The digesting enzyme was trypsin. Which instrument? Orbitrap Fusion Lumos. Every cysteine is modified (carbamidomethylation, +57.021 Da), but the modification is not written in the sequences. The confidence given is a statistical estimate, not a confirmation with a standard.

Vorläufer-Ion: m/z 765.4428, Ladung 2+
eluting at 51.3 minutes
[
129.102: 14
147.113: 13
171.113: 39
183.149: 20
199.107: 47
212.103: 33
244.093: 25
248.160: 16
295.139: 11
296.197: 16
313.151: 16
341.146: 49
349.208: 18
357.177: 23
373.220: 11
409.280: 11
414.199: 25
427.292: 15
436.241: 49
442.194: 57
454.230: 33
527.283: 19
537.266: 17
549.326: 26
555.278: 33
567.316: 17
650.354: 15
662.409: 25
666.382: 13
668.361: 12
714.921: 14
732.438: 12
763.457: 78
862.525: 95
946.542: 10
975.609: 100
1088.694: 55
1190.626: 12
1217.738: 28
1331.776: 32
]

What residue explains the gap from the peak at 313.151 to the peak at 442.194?
gap=129.043; residue=glutamate (E); residue mass=129.043

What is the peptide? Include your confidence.
- TPNELLVTLISTTK (firm, 99%)

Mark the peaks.
147.113 y1, 248.160 y2, 349.208 y3, 436.241 y4, 549.326 y5, 662.409 y6, 763.457 y7, 862.525 y8, 975.609 y9, 1088.694 y10, 1217.738 y11, 1331.776 y12, 714.921 y13 2+, 199.107 b2, 313.151 b3, 442.194 b4, 555.278 b5, 668.361 b6, 129.102 y1-H2O, 295.139 b3-H2O, 537.266 b5-H2O, 650.354 b6-H2O, 171.113 a2, 414.199 a4, 527.283 a5, 212.103 internal PN, 244.093 internal NE, 341.146 internal PNE, 357.177 internal NEL, 427.292 internal LLVT, 454.230 internal PNEL, 567.316 internal PNELL, 666.382 internal PNELLV

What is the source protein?
Carboxypeptidase-like regulatory domain-containing protein (PIOMA14_II_0683, A0A0S3UP14), residues 98 to 111 (not unique: other genes encoding it, 13).

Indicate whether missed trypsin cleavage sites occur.
Count: 0.

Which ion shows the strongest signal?
At m/z 975.609: y9, corresponding to the last 9 residues (LVTLISTTK), charge 1+.

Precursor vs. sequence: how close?
theoretical_mz=765.4429; error=-0.1 ppm.